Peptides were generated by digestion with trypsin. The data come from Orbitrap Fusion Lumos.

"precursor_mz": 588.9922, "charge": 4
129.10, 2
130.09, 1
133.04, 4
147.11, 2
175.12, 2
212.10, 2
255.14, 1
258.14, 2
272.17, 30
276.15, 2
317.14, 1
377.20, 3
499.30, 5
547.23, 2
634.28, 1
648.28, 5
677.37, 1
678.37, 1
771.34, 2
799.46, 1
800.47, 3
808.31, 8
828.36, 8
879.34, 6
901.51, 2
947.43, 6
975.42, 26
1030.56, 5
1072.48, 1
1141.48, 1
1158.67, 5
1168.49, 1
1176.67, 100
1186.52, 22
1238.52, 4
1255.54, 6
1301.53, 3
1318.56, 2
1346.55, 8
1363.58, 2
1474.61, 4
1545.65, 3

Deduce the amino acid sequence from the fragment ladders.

Given a precursor m/z of 588.9922 and a charge of 4+, the neutral mass equals 2351.940 Da.

y series | from C-terminus | start H2O + H+ (19.018):
y1 175.12: +156.10 = R
y2 272.17: +97.05 = P
y4 547.23: +275.06 = a gap, perhaps C(+57.02) + D
y5 648.28: +101.05 = T
y6 808.31: +160.03 = C(+57.02)
y7 879.34: +71.03 = A
Between the last y ion and the whole peptide (MH+): 1473.61 = a stretch of undetermined residues

The b-ion series, read from the N-terminus, with a start of 1.007 (one proton):
b2 317.14: +316.13 = a gap, perhaps C(+57.02) + R
b ion 634.28: +317.14 = a stretch of undetermined residues
b ion 771.34: +137.06 = H
b ion 828.36: +57.02 = G
b ion 975.42: +147.06 = F
b ion 1072.48: +97.06 = P
b ion 1186.52: +114.04 = N
b ion 1346.55: +160.03 = C(+57.02)
b ion 1474.61: +128.06 = Q
b ion 1545.65: +71.04 = A

Result: [316.13][317.14]HGFPNC[+57.0215]QAC[+57.0215]T[275.06]PR, incomplete where a mass is shown.

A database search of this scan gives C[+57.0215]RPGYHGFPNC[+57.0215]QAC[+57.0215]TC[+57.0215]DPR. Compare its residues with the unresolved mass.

Gap 316.13 -> C[+57.0215]R (316.132)
Gap 317.14 -> PGY (317.138)
Gap 275.06 -> C[+57.0215]D (275.058)
The peptide's calculated mass is 2351.940 Da.

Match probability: 0.99
Peak identities:
m/z 175.12: y1
m/z 272.17: y2
m/z 547.23: y4
m/z 648.28: y5
m/z 808.31: y6
m/z 879.34: y7
m/z 317.14: b2
m/z 634.28: b5
m/z 771.34: b6
m/z 828.36: b7
m/z 975.42: b8
m/z 1072.48: b9
m/z 1186.52: b10
m/z 1346.55: b11
m/z 1474.61: b12
m/z 1545.65: b13
m/z 255.14: y2-NH3
m/z 133.04: a1
m/z 947.43: a8
m/z 1318.56: a11
m/z 212.10: int. PN